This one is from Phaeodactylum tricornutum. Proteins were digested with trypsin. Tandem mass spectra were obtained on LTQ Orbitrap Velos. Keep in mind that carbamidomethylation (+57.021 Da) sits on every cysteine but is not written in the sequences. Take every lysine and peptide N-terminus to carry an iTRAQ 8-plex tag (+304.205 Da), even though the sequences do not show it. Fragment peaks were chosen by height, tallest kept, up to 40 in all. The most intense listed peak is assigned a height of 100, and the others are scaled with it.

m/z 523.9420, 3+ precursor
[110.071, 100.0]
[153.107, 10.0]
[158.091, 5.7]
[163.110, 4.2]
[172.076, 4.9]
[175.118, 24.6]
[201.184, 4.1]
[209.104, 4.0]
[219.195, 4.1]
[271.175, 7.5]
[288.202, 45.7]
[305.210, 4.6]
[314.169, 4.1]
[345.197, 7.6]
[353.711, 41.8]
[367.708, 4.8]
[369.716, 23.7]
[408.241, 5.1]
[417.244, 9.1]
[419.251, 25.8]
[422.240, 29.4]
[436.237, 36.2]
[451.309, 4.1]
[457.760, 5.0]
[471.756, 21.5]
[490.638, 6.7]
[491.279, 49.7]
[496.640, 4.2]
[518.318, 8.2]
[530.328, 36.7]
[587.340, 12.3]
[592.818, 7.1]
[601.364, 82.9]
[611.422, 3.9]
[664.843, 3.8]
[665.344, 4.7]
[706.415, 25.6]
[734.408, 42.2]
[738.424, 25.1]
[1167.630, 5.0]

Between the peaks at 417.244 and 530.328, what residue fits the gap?
The distance between the peaks is 113.084, which fits the residue mass of leucine or isoleucine (L/I), 113.084.

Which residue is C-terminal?
Arginine, R.

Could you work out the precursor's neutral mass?
1568.804 Da, obtained as 3 × (m/z − 1.00728).

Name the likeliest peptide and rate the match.
  NVS[Phospho]FHAIEIR (confident, 99%)

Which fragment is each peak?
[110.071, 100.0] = imm. H
[153.107, 10.0] = ?
[158.091, 5.7] = y1-NH3+
[163.110, 4.2] = ?
[172.076, 4.9] = ?
[175.118, 24.6] = y1+
[201.184, 4.1] = ?
[209.104, 4.0] = internal HA
[219.195, 4.1] = ?
[271.175, 7.5] = y2-NH3+
[288.202, 45.7] = y2+
[305.210, 4.6] = tag ion
[314.169, 4.1] = internal AIE
[345.197, 7.6] = ?
[353.711, 41.8] = ?
[367.708, 4.8] = ?
[369.716, 23.7] = y6++
[408.241, 5.1] = ?
[417.244, 9.1] = y3+
[419.251, 25.8] = b1+
[422.240, 29.4] = ?
[436.237, 36.2] = b5-H3PO4++
[451.309, 4.1] = ?
[457.760, 5.0] = ?
[471.756, 21.5] = b6-H3PO4++
[490.638, 6.7] = ?
[491.279, 49.7] = parent-H3PO4+++
[496.640, 4.2] = ?
[518.318, 8.2] = b2+
[530.328, 36.7] = y4+
[587.340, 12.3] = b3-H3PO4+
[592.818, 7.1] = b8-H3PO4++
[601.364, 82.9] = y5+
[611.422, 3.9] = ?
[664.843, 3.8] = ?
[665.344, 4.7] = ?
[706.415, 25.6] = ?
[734.408, 42.2] = b4-H3PO4+
[738.424, 25.1] = y6+
[1167.630, 5.0] = ?

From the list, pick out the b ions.
b1 and b2.

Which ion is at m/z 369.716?
What appears at m/z 369.716 is y6++, namely the last 6 residues (HAIEIR), charge 2+.

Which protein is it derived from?
Uncharacterized protein (PTTT1_LOCUS31505, A0A8J9T8Y1), residues 80 to 89.